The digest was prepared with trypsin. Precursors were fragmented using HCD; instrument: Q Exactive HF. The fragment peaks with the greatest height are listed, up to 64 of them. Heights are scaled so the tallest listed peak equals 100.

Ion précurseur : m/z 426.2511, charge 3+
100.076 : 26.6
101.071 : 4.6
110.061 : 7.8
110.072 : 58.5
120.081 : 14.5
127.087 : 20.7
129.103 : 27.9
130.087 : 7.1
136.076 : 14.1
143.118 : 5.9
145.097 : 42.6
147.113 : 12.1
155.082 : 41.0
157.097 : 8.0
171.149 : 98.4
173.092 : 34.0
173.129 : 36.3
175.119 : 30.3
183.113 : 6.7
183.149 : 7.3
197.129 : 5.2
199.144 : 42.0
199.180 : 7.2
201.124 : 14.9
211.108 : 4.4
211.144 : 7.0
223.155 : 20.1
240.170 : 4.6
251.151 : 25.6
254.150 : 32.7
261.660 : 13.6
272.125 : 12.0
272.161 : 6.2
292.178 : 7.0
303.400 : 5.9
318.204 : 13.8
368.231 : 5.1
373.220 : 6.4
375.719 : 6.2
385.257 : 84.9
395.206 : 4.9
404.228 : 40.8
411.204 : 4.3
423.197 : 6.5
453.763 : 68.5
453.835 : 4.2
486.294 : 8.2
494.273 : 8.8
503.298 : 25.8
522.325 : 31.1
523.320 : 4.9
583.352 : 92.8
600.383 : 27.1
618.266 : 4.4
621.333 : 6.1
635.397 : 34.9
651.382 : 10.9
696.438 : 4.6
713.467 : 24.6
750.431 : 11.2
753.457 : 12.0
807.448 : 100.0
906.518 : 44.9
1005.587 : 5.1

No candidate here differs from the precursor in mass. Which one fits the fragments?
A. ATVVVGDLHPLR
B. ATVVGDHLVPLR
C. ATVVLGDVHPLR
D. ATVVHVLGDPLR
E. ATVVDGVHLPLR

The answer is A.

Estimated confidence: 0.99
Peak annotations: 175.119 -> y(1), 385.257 -> y(3), 261.660 -> y(4)++, 635.397 -> y(5), 318.204 -> y(5)++, 750.431 -> y(6), 375.719 -> y(6)++, 807.448 -> y(7), 404.228 -> y(7)++, 906.518 -> y(8), 453.763 -> y(8)++, 1005.587 -> y(9), 503.298 -> y(9)++, 173.092 -> b(2), 272.161 -> b(3), 368.231 -> y(3)-NH3, 155.082 -> b(2)-H2O, 254.150 -> b(3)-H2O, 145.097 -> a(2), 129.103 -> internal-VG-CO, 157.097 -> internal-VG, 171.149 -> internal-VV-CO, 173.129 -> internal-TV-CO, 183.113 -> internal-TV-H2O, 183.149 -> internal-PL-CO, 199.144 -> internal-VV, 201.124 -> internal-TV, 211.144 -> internal-PL, 223.155 -> internal-LH-CO, 251.151 -> internal-LH, 272.125 -> internal-VGD, 423.197 -> internal-GDLH, 110.072 -> imm H